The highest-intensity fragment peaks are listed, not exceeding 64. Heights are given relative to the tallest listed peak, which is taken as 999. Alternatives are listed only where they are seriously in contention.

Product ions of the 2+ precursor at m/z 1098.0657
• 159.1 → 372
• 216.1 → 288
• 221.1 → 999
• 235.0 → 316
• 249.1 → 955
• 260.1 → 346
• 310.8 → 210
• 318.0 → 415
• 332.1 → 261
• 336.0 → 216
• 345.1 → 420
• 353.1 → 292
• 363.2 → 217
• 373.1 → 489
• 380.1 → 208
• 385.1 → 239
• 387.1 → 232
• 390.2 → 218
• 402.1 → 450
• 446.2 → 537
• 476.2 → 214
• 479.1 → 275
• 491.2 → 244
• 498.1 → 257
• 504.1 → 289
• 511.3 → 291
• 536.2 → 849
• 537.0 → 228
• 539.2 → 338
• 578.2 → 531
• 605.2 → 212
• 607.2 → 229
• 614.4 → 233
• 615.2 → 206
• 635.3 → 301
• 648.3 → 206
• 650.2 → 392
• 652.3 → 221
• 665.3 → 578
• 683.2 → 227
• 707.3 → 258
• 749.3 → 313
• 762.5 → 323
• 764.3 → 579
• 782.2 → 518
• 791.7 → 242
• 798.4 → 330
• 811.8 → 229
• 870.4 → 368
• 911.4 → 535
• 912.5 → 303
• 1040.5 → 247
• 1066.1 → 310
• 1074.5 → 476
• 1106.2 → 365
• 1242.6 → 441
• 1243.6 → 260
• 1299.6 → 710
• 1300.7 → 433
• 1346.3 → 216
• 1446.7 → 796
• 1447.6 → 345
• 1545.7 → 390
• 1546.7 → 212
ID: TFSQWVFGPAYFVEYLIK
Conf.: 0.99
Other possibilities: none
Mods: none; Intensity explained: 53%; Observed mass: 2194.117 Da; Stretches of unproven order: T1-F2, Q4-W5, P9-A10, I17-K18
Peak annotations:
221.1 a2
249.1 b2
536.2 y4
1446.7 y12
1299.6 y11
764.3 y6
665.3 y5
446.2 b4-H2O
911.4 y7
373.1 y3
1074.5 y8
1242.6 y10
1300.7 y11 M+1
318.0 b3-H2O
650.2 b5
1545.7 y13
159.1 imm(W)
260.1 y2
1447.6 y12 M+1
749.3 b6
912.5 y7 M+1
1243.6 y10 M+1
537.0 y4 M+1
336.0 b3
1546.7 y13 M+1
648.3 y5-NH3

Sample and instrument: Proteins were subjected to digestion with trypsin. Fragmentation = HCD. MS2 resolution: low (0.5 m/z tolerance).